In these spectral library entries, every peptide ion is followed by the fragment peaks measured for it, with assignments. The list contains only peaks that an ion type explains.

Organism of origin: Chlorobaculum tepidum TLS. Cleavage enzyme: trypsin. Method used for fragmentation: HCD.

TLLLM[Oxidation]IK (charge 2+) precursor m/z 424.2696
187.144|999[a2] 197.129|50[b2-H2O]
199.181|63[internal LL-CO] 215.139|154[b2]
227.175|74[internal LL] 233.132|34[internal LM[Oxidation]-CO]
242.186|12[y2-H2O] 260.197|93[y2]
261.127|56[internal LM[Oxidation]] 310.213|72[b3-H2O]
343.234|86[y3-CH4SO] 374.211|137[internal LLM[Oxidation]]
407.232|97[y3] 456.318|99[y4-CH4SO]
487.296|11[internal LLLM[Oxidation]] 520.316|142[y4]
569.402|261[y5-CH4SO] 633.400|244[y5]
682.487|24[y6-CH4SO] 746.484|24[y6]
Confidence in the match: 0.99

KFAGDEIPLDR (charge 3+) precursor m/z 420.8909
183.149|173[internal IP-CO] 211.144|44[internal IP]
244.093|41[internal AGD] 248.176|41[a2]
250.645|302[y4^2] 273.119|76[y2-NH3]
276.170|37[b2] 290.146|109[y2]
326.170|43[internal PLD] 347.208|33[b3]
373.136|102[internal AGDE] 386.203|40[y3-NH3]
391.161|35[internal FAGD] 403.230|300[y3]
483.256|83[y4-NH3] 500.283|999[y4]
501.245|46[b5-H2O] 519.256|119[b5]
620.304|150[a6] 630.285|53[b6-H2O]
648.299|278[b6]
Confidence in the match: 0.99

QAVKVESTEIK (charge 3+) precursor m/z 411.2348
182.092|729[b2-H2O] 242.186|146[y2-H2O]
260.197|999[y2] 281.161|436[b3-H2O]
289.163|141[y5^2] 300.119|535[internal EST-H2O]
318.131|228[internal EST] 357.213|230[internal KVE]
371.229|475[y3-H2O] 389.240|221[y3]
467.267|250[y8^2] 477.748|187[b9-H2O^2]
490.283|471[y4] 509.309|568[b5-NH3]
577.320|760[y5] 688.353|268[y6-H2O]
706.361|504[y6] 805.430|480[y7]
Confidence in the match: 0.99